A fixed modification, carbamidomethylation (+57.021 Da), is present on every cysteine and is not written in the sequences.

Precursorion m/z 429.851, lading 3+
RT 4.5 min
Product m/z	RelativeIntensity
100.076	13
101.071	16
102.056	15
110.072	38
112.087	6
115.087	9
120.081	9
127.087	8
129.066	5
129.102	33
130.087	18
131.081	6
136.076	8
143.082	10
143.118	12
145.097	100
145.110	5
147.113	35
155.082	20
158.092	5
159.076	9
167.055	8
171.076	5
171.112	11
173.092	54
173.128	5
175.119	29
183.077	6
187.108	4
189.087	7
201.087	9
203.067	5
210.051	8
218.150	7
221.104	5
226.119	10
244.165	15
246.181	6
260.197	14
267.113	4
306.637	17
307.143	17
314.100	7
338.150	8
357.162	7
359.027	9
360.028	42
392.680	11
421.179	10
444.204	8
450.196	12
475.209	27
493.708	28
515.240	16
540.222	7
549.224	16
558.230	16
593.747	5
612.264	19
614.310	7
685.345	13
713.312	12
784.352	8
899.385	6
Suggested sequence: TAESDATHHM[+31.9898]R
Posterior probability: 90%
Also possible: -
PTMs: dioxidation on M10
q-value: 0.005
Source protein: Endoplasmic reticulum transmembrane protein (4D656, G5EBI0)
Neutral mass: 1286.531 Da
Fragment ions: 175.119 y1, 338.150 y2, 475.209 y3, 612.264 y4, 306.637 y4++, 713.312 y5, 357.162 y5++, 784.352 y6, 392.680 y6++, 899.385 y7, 450.196 y7++, 493.708 y8++, 558.230 y9++, 593.747 y10++, 173.092 b2, 158.092 y1-NH3, 549.224 y9-H2O++, 155.082 b2-H2O, 145.097 a2, 183.077 internal AE-H2O, 201.087 internal AE, 203.067 internal SD, 102.056 E immonium, 110.072 H immonium, 112.087 R-NH3 immonium

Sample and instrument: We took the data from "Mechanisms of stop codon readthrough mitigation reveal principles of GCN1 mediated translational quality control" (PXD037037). Species in the dataset: Caenorhabditis elegans and Homo sapiens. Enzyme used for proteolysis: trypsin. Which instrument and fragmentation? Q Exactive HF and HCD.